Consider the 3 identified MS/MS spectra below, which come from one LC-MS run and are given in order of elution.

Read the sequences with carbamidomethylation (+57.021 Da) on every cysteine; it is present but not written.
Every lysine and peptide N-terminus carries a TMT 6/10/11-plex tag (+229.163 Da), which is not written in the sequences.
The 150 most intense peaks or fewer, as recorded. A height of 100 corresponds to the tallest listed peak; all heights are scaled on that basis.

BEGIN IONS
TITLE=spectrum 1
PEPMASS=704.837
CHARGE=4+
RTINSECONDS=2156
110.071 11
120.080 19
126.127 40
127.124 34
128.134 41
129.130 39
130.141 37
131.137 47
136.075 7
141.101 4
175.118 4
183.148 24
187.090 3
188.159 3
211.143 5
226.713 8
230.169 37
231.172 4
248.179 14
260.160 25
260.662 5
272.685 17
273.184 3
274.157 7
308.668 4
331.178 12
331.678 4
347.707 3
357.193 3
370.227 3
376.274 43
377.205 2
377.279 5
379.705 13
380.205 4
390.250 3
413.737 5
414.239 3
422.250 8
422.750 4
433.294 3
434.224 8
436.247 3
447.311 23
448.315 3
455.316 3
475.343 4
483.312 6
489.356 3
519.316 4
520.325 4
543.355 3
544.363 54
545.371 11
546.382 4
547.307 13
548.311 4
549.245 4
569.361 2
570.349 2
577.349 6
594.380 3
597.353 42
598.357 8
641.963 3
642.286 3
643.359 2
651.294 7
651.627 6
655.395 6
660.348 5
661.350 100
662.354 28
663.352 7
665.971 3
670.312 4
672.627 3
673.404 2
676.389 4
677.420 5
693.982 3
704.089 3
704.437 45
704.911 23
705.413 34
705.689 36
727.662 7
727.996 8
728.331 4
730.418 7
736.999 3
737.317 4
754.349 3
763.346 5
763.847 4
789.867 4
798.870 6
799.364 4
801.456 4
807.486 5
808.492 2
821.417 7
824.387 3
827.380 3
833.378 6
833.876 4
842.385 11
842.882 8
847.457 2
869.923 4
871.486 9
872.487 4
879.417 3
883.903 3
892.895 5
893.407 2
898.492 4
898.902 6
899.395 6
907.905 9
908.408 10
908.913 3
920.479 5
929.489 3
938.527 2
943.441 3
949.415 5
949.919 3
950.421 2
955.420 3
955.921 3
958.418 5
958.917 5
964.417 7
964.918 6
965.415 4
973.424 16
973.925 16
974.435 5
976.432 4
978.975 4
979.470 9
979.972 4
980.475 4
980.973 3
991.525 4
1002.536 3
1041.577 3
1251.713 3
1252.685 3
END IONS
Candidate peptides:
* M[Oxidation]GINPIMMSAGELESGNAGEPAK + a calcium ion in place of two protons (+37.947 Da) (site open) | 0.90
Assigned peaks:
mz,ion
661.350,b4
544.363,y3
131.137,reporter ion
376.274,y1
597.353,b4-CH4SO
128.134,reporter ion
126.127,reporter ion
129.130,reporter ion
130.141,reporter ion
230.169,cleaved tag
127.124,reporter ion
662.354,b4 iso1
183.148,internal PI-CO
447.311,y2
272.685,y3++
973.424,y17++
973.925,y17++ iso1
547.307,b3
842.385,y15++
545.371,y3 iso1
908.408,y16++ iso1
871.486,b6
907.905,y16++
598.357,b4-CH4SO iso1
842.882,y15++ iso1
434.224,b2
964.417,y17-H2O++
663.352,b4 iso2
798.870,y14++
655.395,y4-H2O
964.918,y17-H2O++ iso1
833.378,y15-H2O++
483.312,b3-CH4SO
898.902,y16-H2O++
899.395,y16-H2O++ iso1
974.435,y17++ iso2
807.486,b6-CH4SO
211.143,internal PI
377.279,y1 iso1
763.346,y13++
965.415,y17-H2O++ iso2
833.876,y15-H2O++ iso1
546.382,y3 iso2
799.364,y14++ iso1
763.847,y13++ iso1
801.456,y6
789.867,y14-H2O++
548.311,b3 iso1
872.487,b6 iso1
519.316,a3
231.172,cleaved tag iso1
670.312,y11++
370.227,b2-CH4SO
273.184,y3++ iso1
908.913,y16++ iso2
448.315,y2 iso1
754.349,y13-H2O++
673.404,y4
808.492,b6-CH4SO iso1
377.205,b1
938.527,b7-CH4SO

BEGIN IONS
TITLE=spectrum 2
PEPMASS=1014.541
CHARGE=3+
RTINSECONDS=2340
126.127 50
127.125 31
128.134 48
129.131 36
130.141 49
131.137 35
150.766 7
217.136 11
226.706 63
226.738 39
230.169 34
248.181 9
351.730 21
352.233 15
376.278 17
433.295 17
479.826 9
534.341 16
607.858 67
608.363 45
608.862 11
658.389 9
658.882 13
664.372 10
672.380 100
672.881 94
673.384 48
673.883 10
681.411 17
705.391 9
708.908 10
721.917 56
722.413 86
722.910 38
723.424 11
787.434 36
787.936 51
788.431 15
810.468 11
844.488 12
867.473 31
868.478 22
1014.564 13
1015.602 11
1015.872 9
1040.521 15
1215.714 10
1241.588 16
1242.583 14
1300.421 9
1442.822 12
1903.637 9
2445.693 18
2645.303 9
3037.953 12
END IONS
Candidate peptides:
* KDLGINDEVMLLSDGN[Deamidated]GEFTGK isolated at M+1 | 0.90
Molecular formula: C124[13C]12H221N28[15N]3O44S
Assigned peaks:
mz,ion
672.380,b8++
672.881,b8++ iso1
722.413,b9++ iso1
607.858,b7++
721.917,b9++
787.936,b10++ iso1
126.127,reporter ion
130.141,reporter ion
128.134,reporter ion
673.384,b8++ iso2
608.363,b7++ iso1
722.910,b9++ iso2
129.131,reporter ion
787.434,b10++
131.137,reporter ion
230.169,cleaved tag
127.125,reporter ion
867.473,y6
868.478,y6 iso1
351.730,b2++
376.278,y1
433.295,y2
681.411,y4
534.341,y3
1241.588,y10
788.431,b10++ iso2
352.233,b2++ iso1
1242.583,y10 iso1
1442.822,b9
723.424,b9++ iso3
608.862,b7++ iso2
673.883,b8++ iso3

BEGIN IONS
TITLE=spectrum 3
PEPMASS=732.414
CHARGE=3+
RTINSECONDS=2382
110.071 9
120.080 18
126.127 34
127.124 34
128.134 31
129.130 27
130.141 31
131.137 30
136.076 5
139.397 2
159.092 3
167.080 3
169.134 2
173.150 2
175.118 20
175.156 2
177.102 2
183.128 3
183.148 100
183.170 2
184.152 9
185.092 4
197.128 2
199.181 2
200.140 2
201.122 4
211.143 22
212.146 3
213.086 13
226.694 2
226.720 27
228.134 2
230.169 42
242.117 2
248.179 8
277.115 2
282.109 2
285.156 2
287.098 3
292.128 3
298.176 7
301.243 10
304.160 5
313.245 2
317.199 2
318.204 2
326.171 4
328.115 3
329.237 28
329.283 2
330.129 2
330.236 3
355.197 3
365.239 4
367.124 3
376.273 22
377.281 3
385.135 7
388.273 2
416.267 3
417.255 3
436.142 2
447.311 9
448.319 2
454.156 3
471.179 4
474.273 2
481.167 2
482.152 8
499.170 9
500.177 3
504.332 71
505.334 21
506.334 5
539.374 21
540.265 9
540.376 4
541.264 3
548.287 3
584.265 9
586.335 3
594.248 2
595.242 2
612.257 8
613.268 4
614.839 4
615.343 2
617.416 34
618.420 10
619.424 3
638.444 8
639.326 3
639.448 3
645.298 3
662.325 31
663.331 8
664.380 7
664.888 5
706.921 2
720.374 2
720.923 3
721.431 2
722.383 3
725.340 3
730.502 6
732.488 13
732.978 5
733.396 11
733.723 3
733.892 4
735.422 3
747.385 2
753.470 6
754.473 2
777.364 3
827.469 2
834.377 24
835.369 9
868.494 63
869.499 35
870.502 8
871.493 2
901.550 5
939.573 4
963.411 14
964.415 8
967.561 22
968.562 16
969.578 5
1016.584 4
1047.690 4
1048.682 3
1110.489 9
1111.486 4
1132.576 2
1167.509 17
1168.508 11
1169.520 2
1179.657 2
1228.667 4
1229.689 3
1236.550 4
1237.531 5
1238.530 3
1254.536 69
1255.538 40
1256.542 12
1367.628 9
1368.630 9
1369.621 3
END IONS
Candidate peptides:
* VPLVDDVPDN[Deamidated]GNLIGAK | 0.95
Molecular formula: C92[13C]8H165N21[15N]2O31
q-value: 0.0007
Assigned peaks:
mz,ion
504.332,y3
868.494,b6
230.169,cleaved tag
869.499,b6 iso1
617.416,y4
126.127,reporter ion
127.124,reporter ion
130.141,reporter ion
128.134,reporter ion
131.137,reporter ion
329.237,b1
129.130,reporter ion
967.561,b7
376.273,y1
539.374,b3
505.334,y3 iso1
968.562,b7 iso1
301.243,a1
618.420,y4 iso1
447.311,y2
540.265,internal PLVDD
499.170,internal PDN[Deamidated]GN
638.444,b4
612.257,internal PDN[Deamidated]GNL
870.502,b6 iso2
385.135,internal PDN[Deamidated]G
664.380,y11++
730.502,y5
753.470,b5
969.578,b7 iso2
506.334,y3 iso2
664.888,y11++ iso1
540.376,b3 iso1
1016.584,y8
939.573,a7
614.839,y10++
613.268,internal PDN[Deamidated]GNL iso1
1228.667,y10
330.236,b1 iso1
287.098,internal N[Deamidated]GN
500.177,internal PDN[Deamidated]GN iso1
377.281,y1 iso1
1229.689,y10 iso1
639.448,b4 iso1
328.115,internal PDN[Deamidated]
619.424,y4 iso2
639.326,internal PLVDDV
541.264,internal PLVDD iso1
448.319,y2 iso1
285.156,internal GNL
330.129,internal VDD
754.473,b5 iso1
871.493,b6 iso3
615.343,y10++ iso1

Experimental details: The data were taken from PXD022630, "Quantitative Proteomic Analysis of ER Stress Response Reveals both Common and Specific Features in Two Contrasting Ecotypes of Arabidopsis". Sampled organism(s): Arabidopsis thaliana. Whole 9-day-old seedlings treated 12 h with 5 µg/mL tunicamycin or untreated; urea lysis, TCA precipitation, trypsin digestion, TMT labelling, high-pH reverse-phase fractionation, nanoLC-MS/MS on Q Exactive Plus. Recorded for this sample: material: whole seedlings. Digestion of the proteins employed trypsin. Acquired with HCD fragmentation.